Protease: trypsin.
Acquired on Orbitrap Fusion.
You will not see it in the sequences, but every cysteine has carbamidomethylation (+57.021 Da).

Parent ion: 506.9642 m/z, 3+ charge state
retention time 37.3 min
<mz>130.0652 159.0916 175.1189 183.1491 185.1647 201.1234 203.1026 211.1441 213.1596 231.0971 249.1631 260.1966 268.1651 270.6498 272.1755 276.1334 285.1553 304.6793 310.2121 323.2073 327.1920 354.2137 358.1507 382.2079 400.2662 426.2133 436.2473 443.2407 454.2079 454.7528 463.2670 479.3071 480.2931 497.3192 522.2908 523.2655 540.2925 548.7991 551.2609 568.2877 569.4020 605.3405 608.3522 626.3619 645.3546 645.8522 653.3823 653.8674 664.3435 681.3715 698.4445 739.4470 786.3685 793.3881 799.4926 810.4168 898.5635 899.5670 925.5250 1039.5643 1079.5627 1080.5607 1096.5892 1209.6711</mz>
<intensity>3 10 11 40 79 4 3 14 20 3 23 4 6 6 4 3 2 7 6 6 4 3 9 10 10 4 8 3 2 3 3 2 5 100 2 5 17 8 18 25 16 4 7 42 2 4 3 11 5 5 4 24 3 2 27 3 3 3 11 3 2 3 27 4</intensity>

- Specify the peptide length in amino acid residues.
  Peptide length = 13 residues.

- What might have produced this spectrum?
  VLPIGNWIEPPKR - near certain

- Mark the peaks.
  497.3192 -> y4 | 185.1647 -> a2 | 626.3619 -> y5 | 183.1491 -> internal LP-CO | 1096.5892 -> y9 | 568.2877 -> internal PIGNW | 739.4470 -> y6 | 249.1631 -> y4²⁺ | 213.1596 -> b2 | 211.1441 -> internal LP | 925.5250 -> y7 | 175.1189 -> y1 | 653.8674 -> y11²⁺ | 159.0916 -> immonium W | 400.2662 -> y3 | 382.2079 -> internal PIGN | 358.1507 -> internal GNW | 436.2473 -> y11³⁺ | 548.7991 -> y9²⁺ | 304.6793 -> y5-H2O²⁺ | 608.3522 -> y5-H2O | 310.2121 -> b3 | 323.2073 -> internal PPK | 268.1651 -> internal PIG | 681.3715 -> internal PIGNWI | 480.2931 -> y4-NH3 | 605.3405 -> y10²⁺ | 1209.6711 -> y10 | 1039.5643 -> y8 | 1080.5607 -> y9-NH3 M+1 | 454.7528 -> y7-NH3²⁺ | 463.2670 -> y7²⁺ | 285.1553 -> internal IGN | 645.3546 -> y11-NH3²⁺ | 1079.5627 -> y9-NH3 | 479.3071 -> y4-H2O
Probable co-eluting peptide: LVTEPLVLK, charge 2, m/z 506.33; its peaks: 260.1966 -> y2 | 569.4020 -> y5 | 653.3823 -> b6 | 698.4445 -> y6 | 799.4926 -> y7 | 898.5635 -> y8